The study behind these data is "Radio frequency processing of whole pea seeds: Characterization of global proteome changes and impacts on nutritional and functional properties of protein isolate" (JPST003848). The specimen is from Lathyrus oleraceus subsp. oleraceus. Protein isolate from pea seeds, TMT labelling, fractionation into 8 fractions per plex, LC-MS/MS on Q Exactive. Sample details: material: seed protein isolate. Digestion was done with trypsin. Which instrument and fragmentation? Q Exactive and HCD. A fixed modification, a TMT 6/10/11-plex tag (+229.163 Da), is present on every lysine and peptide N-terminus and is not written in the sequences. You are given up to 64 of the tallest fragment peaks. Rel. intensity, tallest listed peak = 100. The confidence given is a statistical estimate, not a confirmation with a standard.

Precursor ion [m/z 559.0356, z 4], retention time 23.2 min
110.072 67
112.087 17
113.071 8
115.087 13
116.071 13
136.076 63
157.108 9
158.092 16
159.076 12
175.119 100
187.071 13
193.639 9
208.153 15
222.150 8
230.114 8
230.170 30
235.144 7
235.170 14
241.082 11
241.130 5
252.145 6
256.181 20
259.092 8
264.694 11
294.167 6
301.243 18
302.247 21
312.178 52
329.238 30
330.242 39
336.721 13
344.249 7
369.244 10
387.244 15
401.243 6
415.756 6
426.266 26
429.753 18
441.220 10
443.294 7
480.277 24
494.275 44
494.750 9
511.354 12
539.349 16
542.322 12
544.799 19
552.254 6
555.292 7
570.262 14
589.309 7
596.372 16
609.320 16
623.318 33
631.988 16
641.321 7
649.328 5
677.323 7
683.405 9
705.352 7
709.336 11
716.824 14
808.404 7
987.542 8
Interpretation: RGIGSTGEEEYVREEHR 99%
Chemical formula: C90[13C]4H150N29[15N]O33 | Explained intensity: 63% | Cleavages seen: 10 of 16 | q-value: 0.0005 | Protein's organism: Pisum sativum
Ion assignments: y_1 (175.119), imm(H) (110.072), imm(Y) (136.076), y_2 (312.178), b_8 2+ (494.275), b_10 2+ (623.318), whole tag (230.170), b_2-NH3 (426.266), b_7 2+ (429.753), imm(R-NH3) (112.087), y_1-NH3 (158.092), b_4-NH3 (596.372), b_3-NH3 (539.349), y_4 (570.262), y_11 2+ (716.824), internal GE (187.071), internal TG (159.076), internal EE-H2O (241.082), y_5-NH3 (709.336), y_3 (441.220), y_7 2+ (494.750), y_1-H2O (157.108), b_1 2+ (193.639), b_5-NH3 (683.405), internal EE (259.092), b_8 (987.542), b_2 2+ (222.150), b_2 (443.294), y_6-NH3 (808.404), b_13 3+ (555.292), b_15 3+ (641.321), y_2-H2O (294.167), b_6 2+ (401.243), y_4-H2O (552.254)